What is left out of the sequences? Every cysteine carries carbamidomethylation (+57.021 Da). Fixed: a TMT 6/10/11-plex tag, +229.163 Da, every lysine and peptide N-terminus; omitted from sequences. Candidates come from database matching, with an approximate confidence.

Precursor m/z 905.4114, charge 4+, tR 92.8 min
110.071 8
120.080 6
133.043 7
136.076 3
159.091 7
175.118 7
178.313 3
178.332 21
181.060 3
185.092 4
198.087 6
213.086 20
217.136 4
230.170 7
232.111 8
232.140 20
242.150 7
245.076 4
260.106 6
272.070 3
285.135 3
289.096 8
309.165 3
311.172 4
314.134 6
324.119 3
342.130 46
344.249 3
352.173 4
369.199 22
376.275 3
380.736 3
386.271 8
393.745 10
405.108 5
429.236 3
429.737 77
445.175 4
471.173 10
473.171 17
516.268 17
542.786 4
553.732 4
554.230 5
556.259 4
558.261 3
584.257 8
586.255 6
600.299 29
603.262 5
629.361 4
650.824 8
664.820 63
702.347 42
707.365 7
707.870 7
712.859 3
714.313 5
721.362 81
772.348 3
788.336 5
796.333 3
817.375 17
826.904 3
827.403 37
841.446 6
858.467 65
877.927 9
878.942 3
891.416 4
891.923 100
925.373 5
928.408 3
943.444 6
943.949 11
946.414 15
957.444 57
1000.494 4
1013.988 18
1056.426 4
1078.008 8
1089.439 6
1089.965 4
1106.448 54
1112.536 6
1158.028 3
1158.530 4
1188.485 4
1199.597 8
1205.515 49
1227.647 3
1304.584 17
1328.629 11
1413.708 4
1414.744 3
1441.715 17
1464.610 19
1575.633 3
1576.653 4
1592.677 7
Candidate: RPYPDPEDEIPDEMIQCVVCEDWFHGR, near certain, 99%
Mods: only the fixed ones; Molecular formula: C155[13C]4H233N40[15N]O50S3; Monoisotopic mass: 3617.6217 Da; Share of listed intensity explained: 85%; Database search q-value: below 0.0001; Taxon: Homo sapiens; Stretches of unproven order: P2-D5, P6-E7, P11-D12
Fragment ions: [(175.118, "y1"), (232.140, "y2"), (369.199, "y3"), (516.268, "y4"), (702.347, "y5"), (817.375, "y6"), (946.414, "y7"), (1106.448, "y8"), (553.732, "y8²⁺"), (1205.515, "y9"), (603.262, "y9²⁺"), (1304.584, "y10"), (1464.610, "y11"), (1592.677, "y12"), (386.271, "b1"), (858.467, "b5"), (429.737, "b5²⁺"), (542.786, "b7²⁺"), (1199.597, "b8"), (600.299, "b8²⁺"), (1328.629, "b9"), (664.820, "b9²⁺"), (1441.715, "b10"), (721.362, "b10²⁺"), (827.403, "b12²⁺"), (891.923, "b13²⁺"), (957.444, "b14²⁺"), (1013.988, "b15²⁺"), (1078.008, "b16²⁺"), (1158.028, "b17²⁺"), (352.173, "y3-NH3"), (928.408, "y7-H2O"), (1188.485, "y9-NH3"), (1575.633, "y12-NH3"), (629.361, "b3-NH3"), (841.446, "b5-NH3"), (185.092, "int PD-CO"), (213.086, "int PD"), (232.111, "int CV-CO"), (242.150, "int IQ"), (245.076, "int ED"), (260.106, "int CV"), (285.135, "int FH"), (289.096, "int QC"), (324.119, "int DPE-H2O"), (342.130, "int DPE"), (405.108, "int CED"), (471.173, "int PEDE"), (473.171, "int PDEM"), (584.257, "int PEDEI"), (586.255, "int PDEMI"), (714.313, "int PDEMIQ"), (110.071, "immonium H"), (120.080, "immonium F"), (133.043, "immonium C(cam)"), (136.076, "immonium Y"), (159.091, "immonium W"), (230.170, "tag ion"), (554.230, "y8²⁺ iso1"), (1158.530, "b17²⁺ iso1")]

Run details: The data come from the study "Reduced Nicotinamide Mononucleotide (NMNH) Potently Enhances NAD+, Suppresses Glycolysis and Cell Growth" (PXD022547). The sample was obtained from Homo sapiens. The protease here was trypsin. The instrument was Orbitrap Fusion Lumos, and the fragmentation method was HCD.